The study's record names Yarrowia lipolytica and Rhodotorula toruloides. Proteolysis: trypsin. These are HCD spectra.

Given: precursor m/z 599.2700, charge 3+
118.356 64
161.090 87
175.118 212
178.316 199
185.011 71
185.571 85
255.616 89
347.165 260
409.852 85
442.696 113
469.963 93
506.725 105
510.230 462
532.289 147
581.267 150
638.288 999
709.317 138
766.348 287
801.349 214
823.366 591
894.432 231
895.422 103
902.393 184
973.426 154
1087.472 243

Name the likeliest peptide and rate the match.
- TSSGHPYATAGGAGAYGDR (very strong, 99%)

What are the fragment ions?
161.090 (a2) | 175.118 (y1) | 255.616 (y4++) | 347.165 (y3) | 442.696 (b9-H2O++) | 506.725 (b11-H2O++) | 510.230 (y4) | 581.267 (y5) | 638.288 (y6) | 709.317 (y7) | 766.348 (y8) | 801.349 (b8) | 823.366 (y9) | 902.393 (b9) | 973.426 (b10) | 1087.472 (b12)